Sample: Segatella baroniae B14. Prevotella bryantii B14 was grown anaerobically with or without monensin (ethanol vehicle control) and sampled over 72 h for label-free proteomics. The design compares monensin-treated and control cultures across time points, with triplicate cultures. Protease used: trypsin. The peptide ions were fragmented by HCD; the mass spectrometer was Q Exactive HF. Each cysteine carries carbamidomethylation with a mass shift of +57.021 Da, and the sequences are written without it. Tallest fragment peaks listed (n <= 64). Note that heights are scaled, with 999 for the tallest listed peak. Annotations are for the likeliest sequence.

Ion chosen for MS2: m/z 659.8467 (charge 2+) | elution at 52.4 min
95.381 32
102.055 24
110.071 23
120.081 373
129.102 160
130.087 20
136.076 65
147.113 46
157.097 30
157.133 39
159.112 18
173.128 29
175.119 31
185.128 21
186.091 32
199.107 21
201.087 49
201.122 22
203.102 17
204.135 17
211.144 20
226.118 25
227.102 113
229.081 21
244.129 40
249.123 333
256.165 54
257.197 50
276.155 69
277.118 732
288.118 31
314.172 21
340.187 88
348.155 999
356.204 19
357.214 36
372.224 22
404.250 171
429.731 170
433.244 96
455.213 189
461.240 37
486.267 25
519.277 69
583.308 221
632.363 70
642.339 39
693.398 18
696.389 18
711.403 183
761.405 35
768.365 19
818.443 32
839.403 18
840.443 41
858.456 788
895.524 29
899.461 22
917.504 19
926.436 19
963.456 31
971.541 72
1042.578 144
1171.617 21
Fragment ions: immonium E = 102.06; immonium F = 120.08; int. AL-CO = 157.13; int. AL = 185.13; int. PE-CO = 199.11; int. EA = 201.09; int. LP = 211.14; int. PE = 227.10; int. DK = 244.13; a2 = 249.12; int. KK = 257.20; y2 = 276.16; b2 = 277.12; int. EAL = 314.17; int. LPE = 340.19; b3 = 348.16; int. IDK = 357.21; int. DKK = 372.22; y3 = 404.25; y7 2+ = 429.73; a4 = 433.24; int. PEID = 455.21; b4 = 461.24; y4 = 519.28; int. PEIDK = 583.31; y5 = 632.36; int. PEIDKK = 711.40; y6 = 761.41; y7-H2O = 840.44; y7 = 858.46; y8 = 971.54; y9 = 1042.58
Interpretation: FEALPEIDKKE, 99%
Theoretical neutral mass: 1317.6816 Da | Backbone bonds with an ion: 8 of 10 | Precursor neutral mass: 1317.679 Da | Residues the ladder does not order: F1-E2, K10-E11